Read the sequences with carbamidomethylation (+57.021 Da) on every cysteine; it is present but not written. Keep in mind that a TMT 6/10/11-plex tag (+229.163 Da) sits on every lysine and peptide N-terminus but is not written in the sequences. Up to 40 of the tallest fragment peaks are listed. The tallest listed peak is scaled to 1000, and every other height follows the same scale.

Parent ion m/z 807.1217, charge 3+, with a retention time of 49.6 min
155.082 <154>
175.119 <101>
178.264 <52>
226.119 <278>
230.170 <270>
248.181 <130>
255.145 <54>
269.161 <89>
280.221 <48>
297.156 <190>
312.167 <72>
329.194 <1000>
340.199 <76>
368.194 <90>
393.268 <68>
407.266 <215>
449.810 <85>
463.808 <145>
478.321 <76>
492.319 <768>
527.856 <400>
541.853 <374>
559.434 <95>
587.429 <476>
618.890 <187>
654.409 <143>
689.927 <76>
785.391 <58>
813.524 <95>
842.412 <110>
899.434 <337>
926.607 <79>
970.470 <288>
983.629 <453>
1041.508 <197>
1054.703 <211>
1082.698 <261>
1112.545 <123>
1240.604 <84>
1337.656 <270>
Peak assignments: y1 +R (175.119), y3 +GP (329.194), y9 (785.391), y10 +G (842.412), y11 +G (899.434), y12 +A (970.470), y13 +A (1041.508), y14 +A (1112.545), y16 +GA (1240.604), y17 +P (1337.656), b1 +K (587.429), b3 +PE (813.524), b3++ (407.266), b4 +L (926.607), b4++ (463.808), b5 +G (983.629), b5++ (492.319), b6 +V (1082.698), b6++ (541.853), b8++ +PG (618.890), b9++ +A (654.409), b10++ +A (689.927), y2-NH3 (255.145), y3-NH3 (312.167), a1 (559.434), a6 (1054.703), PG internal (155.082), PGA internal (226.119), PGAA internal (297.156), PGAAA internal (368.194), whole tag (230.170)
Ranked matches:
1) KPELGVPGAAAAGGGGGGLDGPR: 0.99
Modifications: only the fixed ones; Calculated monoisotopic mass: 2418.3385 Da; Precursor error: +2.0 ppm; Intensity explained: 88%; Backbone bonds with an ion: 15 of 22; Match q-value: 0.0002; Protein: PAN2-PAN3 deadenylation complex subunit PAN3 (PAN3, A0A8C2N494); Organism: Cricetulus griseus; Measured neutral mass: 2418.343 Da; Stretches of unproven order: P2-E3, G15-D20, G21-P22

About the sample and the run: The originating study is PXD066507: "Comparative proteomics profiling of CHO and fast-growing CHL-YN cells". The sample under study is from Cricetulus griseus. RIPA lysis, DTT/iodoacetamide, SP3 cleanup, on-bead trypsin digestion, TMT10plex labelling, pooling, basic reversed-phase fractionation into 24 fractions; nanoLC C18 90 min gradient, Orbitrap Fusion Lumos, data-dependent top-15 HCD MS2. Conditions of this sample: tmt channels: CHO-K1-IgG cells, CHL-YN-IgG cells, lung tissue (triplicates); fraction: 12. Digestion of the proteins employed trypsin. Acquired on Orbitrap Fusion Lumos with HCD.